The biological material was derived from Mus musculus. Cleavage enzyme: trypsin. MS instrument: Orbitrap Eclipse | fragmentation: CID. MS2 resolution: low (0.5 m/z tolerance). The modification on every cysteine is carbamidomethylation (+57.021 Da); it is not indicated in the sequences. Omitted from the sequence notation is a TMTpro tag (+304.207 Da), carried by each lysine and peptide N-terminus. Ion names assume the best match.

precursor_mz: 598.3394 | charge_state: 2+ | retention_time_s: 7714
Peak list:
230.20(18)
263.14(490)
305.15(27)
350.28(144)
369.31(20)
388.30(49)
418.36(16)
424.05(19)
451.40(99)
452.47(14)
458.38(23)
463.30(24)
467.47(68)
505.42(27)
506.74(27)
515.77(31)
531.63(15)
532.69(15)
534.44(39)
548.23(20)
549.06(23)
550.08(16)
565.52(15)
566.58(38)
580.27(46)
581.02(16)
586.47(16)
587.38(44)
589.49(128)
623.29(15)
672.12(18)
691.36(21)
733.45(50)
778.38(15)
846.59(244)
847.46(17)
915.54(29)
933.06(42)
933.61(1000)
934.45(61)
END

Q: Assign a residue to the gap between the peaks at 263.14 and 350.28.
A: The gap amounts to 87.14; the matching residue is serine (S) at residue mass 87.03.

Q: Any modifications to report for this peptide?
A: Negative.

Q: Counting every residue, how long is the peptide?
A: Length: 8 residues.

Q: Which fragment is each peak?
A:
m/z 933.61: b6
m/z 263.14: y2
m/z 846.59: b5
m/z 350.28: y3
m/z 589.49: prec-H2O++
m/z 934.45: b6 13C
m/z 733.45: b4
m/z 915.54: b6-H2O
m/z 505.42: b2
m/z 463.30: y4
m/z 691.36: y6
m/z 847.46: b5 13C
m/z 418.36: b1

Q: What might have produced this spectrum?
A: {"ISPMLSPF": 0.99}

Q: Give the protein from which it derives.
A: BRISC and BRCA1-A complex member 2 (Babam2, Q8K3W0), residues 10 to 17.